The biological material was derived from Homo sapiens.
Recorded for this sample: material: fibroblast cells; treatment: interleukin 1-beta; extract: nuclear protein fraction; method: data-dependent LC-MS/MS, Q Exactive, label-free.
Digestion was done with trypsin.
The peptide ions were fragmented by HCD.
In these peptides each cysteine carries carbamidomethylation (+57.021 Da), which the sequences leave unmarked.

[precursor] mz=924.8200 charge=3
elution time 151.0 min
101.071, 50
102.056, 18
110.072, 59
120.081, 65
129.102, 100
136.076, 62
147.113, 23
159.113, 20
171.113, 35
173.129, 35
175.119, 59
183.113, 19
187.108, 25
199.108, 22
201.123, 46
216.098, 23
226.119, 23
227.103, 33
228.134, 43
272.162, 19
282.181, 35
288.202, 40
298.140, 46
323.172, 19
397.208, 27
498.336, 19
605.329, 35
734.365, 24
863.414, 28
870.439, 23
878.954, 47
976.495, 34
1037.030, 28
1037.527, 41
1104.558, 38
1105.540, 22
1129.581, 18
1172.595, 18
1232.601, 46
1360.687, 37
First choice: LSVQSAISTQPEAVKQQLEETSEIR selected as M+1
How sure: 90%
Modifications: none; Explained intensity: 72%; Bond coverage: 13 of 24; Protein match: Microtubule-actin cross-linking factor 1, isoforms 1/2/3/4/5 (MACF1, Q9UPN3); Protein positions: 4711-4735; Species: Homo sapiens; Order taken from the database: L1-S2, V3-Q4, S5-I7, S8-Q10, P11-V14, T21-E23
Peak assignments:
101.071, 50 (immonium Q)
102.056, 18 (immonium E)
110.072, 59 (none)
120.081, 65 (none)
129.102, 100 (none)
136.076, 62 (none)
147.113, 23 (none)
159.113, 20 (int SV-28)
171.113, 35 (int AV)
173.129, 35 (a2)
175.119, 59 (y1)
183.113, 19 (b2-18)
187.108, 25 (int SV)
199.108, 22 (int PE-28)
201.123, 46 (b2)
216.098, 23 (int QS)
226.119, 23 (int QP)
227.103, 33 (int PE)
228.134, 43 (int VQ)
272.162, 19 (int SAI)
282.181, 35 (b3-18)
288.202, 40 (y2)
298.140, 46 (int PEA)
323.172, 19 (none)
397.208, 27 (int PEAV)
498.336, 19 (none)
605.329, 35 (y5)
734.365, 24 (y6)
863.414, 28 (y7)
870.439, 23 (y15-17^2)
878.954, 47 (y15^2)
976.495, 34 (y8)
1037.030, 28 (y18^2)
1037.527, 41 (y18^2 iso1)
1104.558, 38 (y9)
1105.540, 22 (none)
1129.581, 18 (none)
1172.595, 18 (y21^2)
1232.601, 46 (y10)
1360.687, 37 (y11)